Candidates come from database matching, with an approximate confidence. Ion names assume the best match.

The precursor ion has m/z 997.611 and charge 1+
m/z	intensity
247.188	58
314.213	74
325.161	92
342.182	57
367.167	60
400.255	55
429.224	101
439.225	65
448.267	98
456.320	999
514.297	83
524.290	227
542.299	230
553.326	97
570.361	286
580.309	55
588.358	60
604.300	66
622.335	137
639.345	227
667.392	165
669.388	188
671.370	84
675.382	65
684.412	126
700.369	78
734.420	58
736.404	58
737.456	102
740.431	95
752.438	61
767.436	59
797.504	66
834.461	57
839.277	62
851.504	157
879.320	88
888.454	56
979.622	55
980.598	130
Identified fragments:
m/z 456.320: y4
m/z 570.361: y5 +N
m/z 684.412: y6 +N
m/z 797.504: y7 +L
m/z 314.213: b3 +SIL
m/z 542.299: b5 +NN
m/z 639.345: b6 +P
m/z 752.438: b7 +I
m/z 851.504: b8 +V
m/z 553.326: y5-17
m/z 667.392: y6-17
m/z 524.290: b5-18
m/z 622.335: b6-17
m/z 734.420: b7-18
m/z 834.461: b8-17
m/z 514.297: a5
m/z 979.622: precursor-18
m/z 980.598: precursor-17
m/z 342.182: internal LNN
Sequences that fit:
1. SILNNPIVK (prob. 99%)
PTMs: none
Share of listed intensity explained: 67%
Bonds covered: 7 of 8
Protein match: DBIRD complex subunit ZNF326 (ZNF326, Q5BKZ1)
Measured neutral mass: 996.604 Da
Order not shown by the fragments: S1-I2

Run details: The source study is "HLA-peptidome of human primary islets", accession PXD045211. The sample derives from Homo sapiens. Sample conditions: material: pancreatic islets; clinical group: non-diabetic donor; treatment: none (untreated); extract: HLA class I-bound peptides (W6/32 immunoprecipitation). Digestion: none; peptides measured without protease treatment. Run on timsTOF SCP.